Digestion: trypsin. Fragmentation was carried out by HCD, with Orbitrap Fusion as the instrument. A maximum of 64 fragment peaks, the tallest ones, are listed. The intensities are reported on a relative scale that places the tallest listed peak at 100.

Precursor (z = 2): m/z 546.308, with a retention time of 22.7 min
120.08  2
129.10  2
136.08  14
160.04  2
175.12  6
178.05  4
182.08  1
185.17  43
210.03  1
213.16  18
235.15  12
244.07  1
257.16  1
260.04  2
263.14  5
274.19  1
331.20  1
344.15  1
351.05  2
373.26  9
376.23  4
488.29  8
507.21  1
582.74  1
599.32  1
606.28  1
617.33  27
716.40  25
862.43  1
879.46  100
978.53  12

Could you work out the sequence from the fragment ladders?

The precursor has m/z 546.308 and charge 2+, which gives a neutral mass of 1090.601 Da.

y fragments, read from the C-terminus, starting with one water and one proton (19.018):
y1 175.12: +156.10 = R
y2 274.19: +99.07 = V
y3 373.26: +99.07 = V
y4 488.29: +115.03 = D
y5 617.33: +129.04 = E
y6 716.40: +99.07 = V
y7 879.46: +163.06 = Y
y8 978.53: +99.07 = V
Intact peptide (MH+) less the final y ion: 113.08 = L/I

Reading the b ions from the N-terminus, with a proton (1.007) as the start:
b2 213.16: +212.15 = a mass that would fit L/I + V
b3 376.23: +163.07 = Y

With a calculated mass of 1090.602 Da, IVYVEDVVR is the matched peptide. The ladders do not distinguish L from I.

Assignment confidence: 99%
Matched peaks: Imm-Y = 136.08, y1+ = 175.12, a2+ = 185.17, b2+ = 213.16, int(VY-CO) = 235.15, y2-NH3+ = 257.16, int(VY) = 263.14, y2+ = 274.19, int(VED) = 344.15, y3+ = 373.26, b3+ = 376.23, y4+ = 488.29, int(YVED) = 507.21, y5-H2O+ = 599.32, y5+ = 617.33, y6+ = 716.40, y7-NH3+ = 862.43, y7+ = 879.46, y8+ = 978.53